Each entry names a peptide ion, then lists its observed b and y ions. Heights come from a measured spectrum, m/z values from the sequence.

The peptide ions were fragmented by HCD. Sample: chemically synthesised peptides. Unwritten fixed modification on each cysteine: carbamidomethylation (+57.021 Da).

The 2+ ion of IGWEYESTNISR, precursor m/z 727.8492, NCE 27
{1341.6069, 220} (y11)
{1284.5854, 50} (y10)
{1193.5474, 20} (b10)
{1098.5062, 530} (y9)
{969.4636, 1000} (y8)
{865.3727, 10} (b7)
{806.4003, 600} (y7)
{778.3406, 40} (b6)
{677.3577, 480} (y6)
{671.3071, 20} (y11²⁺)
{649.2980, 60} (b5)
{642.7964, 140} (y10²⁺)
{590.3256, 120} (y5)
{489.2780, 100} (y4)
{486.2347, 240} (b4)
{375.2350, 50} (y3)
{357.1921, 220} (b3)
{262.1510, 150} (y2)
{175.1190, 50} (y1)
{171.1128, 40} (b2)

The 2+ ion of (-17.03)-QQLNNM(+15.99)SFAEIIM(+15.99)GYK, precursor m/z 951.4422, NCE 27
{1435.6595, 270} (y12)
{1321.6167, 310} (y11)
{1174.5813, 940} (y10)
{1087.5492, 520} (y9)
{1033.4408, 80} (b9)
{940.4808, 960} (y8)
{869.4437, 520} (y7)
{831.8969, 130} (y14²⁺)
{815.3352, 100} (b7)
{775.3549, 90} (y13²⁺)
{740.4011, 450} (y6)
{728.3032, 1000} (b6)
{627.3171, 870} (y5)
{581.2678, 400} (b5)
{514.2330, 790} (y4)
{367.1976, 540} (y3)
{353.1819, 230} (b3)
{310.1761, 160} (y2)
{240.0979, 220} (b2)
{147.1128, 360} (y1)

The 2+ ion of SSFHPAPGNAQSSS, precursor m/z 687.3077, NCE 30
{1181.5334, 150} (b12)
{1094.5013, 730} (b11)
{966.4428, 1000} (b10)
{915.4166, 70} (y10)
{895.4057, 680} (b9)
{781.3628, 120} (b8)
{747.3268, 300} (y8)
{627.2885, 990} (b6)
{591.2703, 350} (b12²⁺)
{556.2514, 70} (b5)
{547.7543, 160} (b11²⁺)
{483.7250, 760} (b10²⁺)
{459.1987, 620} (b4)
{448.2065, 440} (b9²⁺)
{408.1725, 140} (y4)
{280.1139, 280} (y3)
{193.0819, 300} (y2)
{175.0713, 590} (b2)
{106.0499, 60} (y1)

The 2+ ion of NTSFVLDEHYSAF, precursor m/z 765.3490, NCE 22
{1314.6001, 520} (y11)
{1293.5746, 160} (b11)
{1227.5681, 580} (y10)
{1080.4996, 750} (y9)
{981.4312, 1000} (y8)
{868.3472, 510} (y7)
{753.3203, 150} (y6)
{662.3508, 100} (b6)
{647.2910, 130} (b11²⁺)
{624.2776, 180} (y5)
{549.2667, 300} (b5)
{450.1983, 220} (b4)
{303.1299, 200} (b3)
{237.1234, 230} (y2)
{216.0979, 860} (b2)
{166.0863, 390} (y1)

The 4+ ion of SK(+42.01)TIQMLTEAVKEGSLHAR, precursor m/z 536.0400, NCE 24
{897.4901, 20} (y8)
{844.4597, 30} (b7)
{835.4382, 500} (y15²⁺)
{771.4089, 360} (y14²⁺)
{769.3951, 70} (y7)
{731.3756, 250} (b6)
{705.8886, 310} (y13²⁺)
{649.3466, 1000} (y12²⁺)
{640.3525, 60} (y6)
{628.6718, 360} (y17³⁺)
{600.3351, 150} (b5)
{598.8228, 320} (y11²⁺)
{594.9892, 180} (y16³⁺)
{557.2945, 140} (y15³⁺)
{534.3015, 240} (y10²⁺)
{514.6083, 50} (y14³⁺)
{498.7829, 140} (y9²⁺)
{496.2990, 30} (y4)
{473.2573, 80} (b8²⁺)
{472.2766, 30} (b4)
{470.9282, 80} (y13³⁺)
{449.2487, 80} (y8²⁺)
{433.2335, 190} (y12³⁺)
{422.7335, 20} (b7²⁺)
{383.2150, 50} (y3)
{359.1925, 140} (b3)
{356.5367, 20} (y10³⁺)
{320.6799, 20} (y6²⁺)
{300.6712, 50} (b5²⁺)
{258.1448, 370} (b2)
{257.1366, 10} (y7³⁺)

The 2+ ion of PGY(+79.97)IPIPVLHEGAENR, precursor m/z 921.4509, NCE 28
{1553.7400, 20} (b14)
{1331.7067, 840} (y12)
{1296.6388, 20} (b11)
{1234.6538, 30} (y11)
{1167.5962, 20} (b10)
{1121.5698, 1000} (y10)
{1030.5374, 50} (b9)
{1024.5171, 20} (y9)
{925.4486, 130} (y8)
{917.4532, 70} (b8)
{812.3646, 130} (y7)
{721.3320, 470} (b6)
{675.3057, 60} (y6)
{666.3569, 50} (y12²⁺)
{608.2480, 140} (b5)
{561.2885, 60} (y10²⁺)
{546.2631, 90} (y5)
{511.1952, 790} (b4)
{398.1112, 340} (b3)
{289.1619, 50} (y2)
{175.1190, 50} (y1)

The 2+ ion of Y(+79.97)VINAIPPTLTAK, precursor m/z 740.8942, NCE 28
{1138.6830, 30} (y11)
{1025.5990, 150} (y10)
{911.5560, 90} (y9)
{840.5189, 130} (y8)
{754.3535, 40} (b6)
{727.4349, 1000} (y7)
{641.2695, 250} (b5)
{630.3821, 30} (y6)
{570.2324, 30} (b4)
{456.1894, 60} (b3)
{364.2211, 10} (y7²⁺)
{343.1053, 170} (b2)
{319.1976, 10} (y3)
{147.1128, 10} (y1)

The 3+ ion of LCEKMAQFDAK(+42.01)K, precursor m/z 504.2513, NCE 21
{861.3958, 80} (b7)
{849.4465, 20} (y7)
{778.4094, 30} (y6)
{733.3372, 60} (b6)
{699.3312, 1000} (y11²⁺)
{662.3000, 30} (b5)
{650.3508, 340} (y5)
{619.3159, 790} (y10²⁺)
{562.2492, 50} (b9²⁺)
{554.7946, 50} (y9²⁺)
{531.2595, 10} (b4)
{503.2824, 230} (y4)
{490.7471, 80} (y8²⁺)
{431.2015, 130} (b7²⁺)
{403.1646, 10} (b3)
{389.7083, 20} (y6²⁺)
{388.2554, 60} (y3)
{325.6790, 80} (y5²⁺)
{317.2183, 10} (y2)
{274.1220, 220} (b2)
{147.1128, 50} (y1)

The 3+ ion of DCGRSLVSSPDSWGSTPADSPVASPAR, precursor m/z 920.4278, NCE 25
{1692.7283, 100} (b16)
{1312.6492, 100} (y14)
{1255.6277, 100} (y13)
{1067.5480, 1000} (y11)
{962.4360, 300} (b9)
{899.4581, 200} (y9)
{875.4040, 100} (b8)
{788.3719, 300} (b7)
{784.4312, 200} (y8)
{697.3992, 100} (y7)
{534.2776, 400} (y11²⁺)

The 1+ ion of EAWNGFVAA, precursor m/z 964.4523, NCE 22
{875.4046, 540} (b8)
{804.3675, 1000} (b7)
{764.3726, 150} (y7)
{705.2991, 560} (b6)
{578.2933, 110} (y6)
{558.2307, 120} (b5)
{501.2092, 110} (b4)
{464.2504, 20} (y5)
{407.2289, 10} (y4)
{387.1663, 40} (b3)